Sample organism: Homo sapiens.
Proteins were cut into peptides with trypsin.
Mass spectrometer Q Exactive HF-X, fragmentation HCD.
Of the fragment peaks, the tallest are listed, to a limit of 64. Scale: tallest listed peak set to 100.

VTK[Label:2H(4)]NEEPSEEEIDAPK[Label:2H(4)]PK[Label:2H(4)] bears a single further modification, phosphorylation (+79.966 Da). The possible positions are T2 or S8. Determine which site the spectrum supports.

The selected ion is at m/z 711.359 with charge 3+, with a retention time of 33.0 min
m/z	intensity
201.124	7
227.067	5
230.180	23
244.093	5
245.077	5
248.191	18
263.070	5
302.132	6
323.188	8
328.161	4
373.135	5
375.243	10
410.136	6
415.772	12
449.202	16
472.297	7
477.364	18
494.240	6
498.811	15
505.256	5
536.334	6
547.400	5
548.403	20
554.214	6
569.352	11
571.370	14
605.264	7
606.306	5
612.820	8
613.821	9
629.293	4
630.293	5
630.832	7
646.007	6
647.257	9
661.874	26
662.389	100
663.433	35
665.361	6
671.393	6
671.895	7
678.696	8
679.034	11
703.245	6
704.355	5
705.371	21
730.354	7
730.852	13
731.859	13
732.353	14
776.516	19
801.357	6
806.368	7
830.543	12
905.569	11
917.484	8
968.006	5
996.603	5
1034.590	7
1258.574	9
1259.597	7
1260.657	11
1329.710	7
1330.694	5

Checked against b2 at 201.124 and b6 at 705.371: S8 fits, no fit for T2. The modification is placed on S8, which gives VTK[Label:2H(4)]NEEPS[Phospho]EEEIDAPK[Label:2H(4)]PK[Label:2H(4)].

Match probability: 99%
Fragment annotation:
201.124 → b2
230.180 → y2-H2O
248.191 → y2
373.135 → int(NEE)
477.364 → y4
505.256 → int(K[Label:2H(4)]NEE)
548.403 → y5
605.264 → b10-H2O++
663.433 → y6
665.361 → y12-H3PO4++
678.696 → precursor-H3PO4+++
679.034 → precursor-H3PO4+++ iso1
705.371 → b6
776.516 → y7
905.569 → y8
917.484 → y16-H3PO4++
968.006 → y17-H3PO4++
1034.590 → y9
1258.574 → b11-H3PO4
1329.710 → y12-H3PO4